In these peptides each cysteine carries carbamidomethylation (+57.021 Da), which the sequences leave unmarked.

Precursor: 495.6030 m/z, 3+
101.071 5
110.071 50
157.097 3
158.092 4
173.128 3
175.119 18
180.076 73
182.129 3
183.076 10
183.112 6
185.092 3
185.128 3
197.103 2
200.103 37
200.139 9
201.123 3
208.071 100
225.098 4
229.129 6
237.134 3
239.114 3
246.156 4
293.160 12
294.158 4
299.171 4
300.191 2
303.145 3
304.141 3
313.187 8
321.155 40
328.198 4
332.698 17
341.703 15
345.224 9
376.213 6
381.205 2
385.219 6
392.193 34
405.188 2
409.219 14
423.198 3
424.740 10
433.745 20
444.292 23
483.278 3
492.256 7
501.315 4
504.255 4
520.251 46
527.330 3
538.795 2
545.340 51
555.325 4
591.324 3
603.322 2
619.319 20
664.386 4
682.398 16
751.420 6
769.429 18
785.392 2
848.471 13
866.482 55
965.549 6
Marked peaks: 110.071 [H immonium], 158.092 [y1-NH3], 175.119 [y1], 376.213 [b7²⁺], 424.740 [b8²⁺], 538.795 [b10²⁺], 751.420 [b7], 848.471 [b8]
Proposed sequence: ELRAPSPPVEHPR (40%)
Observed mass: 1483.787 Da

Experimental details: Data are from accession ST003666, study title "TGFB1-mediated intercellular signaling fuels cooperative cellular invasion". Species sampled: Homo sapiens. Conditions of this sample: material: conditioned medium; strain: leader subpopulation. Digestion: trypsin. The measurements used Thermo Orbitrap Fusion Lumos Tribrid as the mass spectrometer and HCD for fragmentation.